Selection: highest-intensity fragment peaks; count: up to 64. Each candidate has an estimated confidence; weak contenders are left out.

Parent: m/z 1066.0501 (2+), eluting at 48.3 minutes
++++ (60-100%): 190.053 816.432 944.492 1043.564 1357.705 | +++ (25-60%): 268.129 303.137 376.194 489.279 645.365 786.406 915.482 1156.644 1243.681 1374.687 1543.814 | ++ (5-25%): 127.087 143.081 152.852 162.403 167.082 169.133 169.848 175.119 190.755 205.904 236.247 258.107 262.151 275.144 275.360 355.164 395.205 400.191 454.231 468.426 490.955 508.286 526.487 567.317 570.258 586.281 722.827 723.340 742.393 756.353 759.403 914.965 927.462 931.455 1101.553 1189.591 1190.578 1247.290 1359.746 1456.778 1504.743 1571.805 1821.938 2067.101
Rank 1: [Acetyl]-M[Oxidation]LPSTSVNSLVQGNGVLNSR [99%]
PTMs: acetylation on the N-terminus and oxidation on M1 | Formula: C88H151N27O32S | Error: +5.5 ppm | Bonds covered: 17 of 19 | Species: Homo sapiens | Precursor neutral mass: 2130.086 Da
Peak annotations:
175.119	y1
262.151	y2
376.194	y3
489.279	y4
645.365	y6
759.403	y7
816.432	y8
944.492	y9
1043.564	y10
1156.644	y11
1243.681	y12
1357.705	y13
1456.778	y14
1543.814	y15
914.965	y18 2+
190.053	b1
303.137	b2
400.191	b3
742.393	y7-NH3
927.462	y9-NH3
570.258	b5-H2O
756.353	b7-H2O
275.144	a2
586.281	int. PSTSVN

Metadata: Source species: Homo sapiens. The peptides come from proteins digested with trypsin. Fragmentation mode: HCD.